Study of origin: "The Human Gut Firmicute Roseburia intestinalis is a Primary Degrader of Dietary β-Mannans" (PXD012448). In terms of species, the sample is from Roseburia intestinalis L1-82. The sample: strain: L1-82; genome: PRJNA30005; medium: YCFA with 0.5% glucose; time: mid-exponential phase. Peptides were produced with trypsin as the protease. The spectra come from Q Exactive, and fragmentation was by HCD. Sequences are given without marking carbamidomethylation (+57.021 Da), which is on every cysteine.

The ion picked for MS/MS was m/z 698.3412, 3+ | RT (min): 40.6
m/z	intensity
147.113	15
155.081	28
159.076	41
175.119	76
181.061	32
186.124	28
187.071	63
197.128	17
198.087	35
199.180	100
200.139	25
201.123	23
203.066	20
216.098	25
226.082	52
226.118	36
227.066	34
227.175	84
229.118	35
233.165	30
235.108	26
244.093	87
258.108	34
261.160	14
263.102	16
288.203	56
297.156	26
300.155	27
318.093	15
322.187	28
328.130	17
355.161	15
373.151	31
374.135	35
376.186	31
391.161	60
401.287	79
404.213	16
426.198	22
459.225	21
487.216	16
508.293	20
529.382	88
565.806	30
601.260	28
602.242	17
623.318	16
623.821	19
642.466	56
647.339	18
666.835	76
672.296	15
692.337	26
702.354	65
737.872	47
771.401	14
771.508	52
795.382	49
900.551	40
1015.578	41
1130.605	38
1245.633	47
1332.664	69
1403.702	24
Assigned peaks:
  159.076 int AS
  175.119 y(1)
  187.071 int DA
  199.180 int II-28
  201.123 int LD-28
  203.066 int SD
  216.098 a(2)
  226.082 b(2)-18
  227.066 b(2)-17
  227.175 int II
  229.118 int LD
  233.165 int FL-28
  235.108 int DF-28
  244.093 b(2)
  258.108 int DAA
  261.160 int FL
  263.102 int DF
  288.203 y(2)
  300.155 int LDA
  318.093 int SDD
  373.151 b(3)-18
  374.135 b(3)-17
  376.186 int DFL
  391.161 b(3)
  401.287 y(3)
  487.216 b(4)-17
  508.293 y(8)^2
  529.382 y(4)
  565.806 y(9)^2
  601.260 b(5)-18
  602.242 b(5)-17
  623.318 y(10)^2
  623.821 y(10)^2 M+1
  642.466 y(5)
  666.835 y(11)^2
  672.296 b(6)-18
  692.337 precursor-18^3
  702.354 y(12)^2
  737.872 y(13)^2
  771.508 y(6)
  795.382 y(14)^2
  900.551 y(7)
  1015.578 y(8)
  1130.605 y(9)
  1245.633 y(10)
  1332.664 y(11)
  1403.702 y(12)
Peptide call: QDFLDAASDDDEEIKIIR (very strong)
Modified residues: none
Mass error: +2.7 ppm
Cleavages seen: 16 of 17
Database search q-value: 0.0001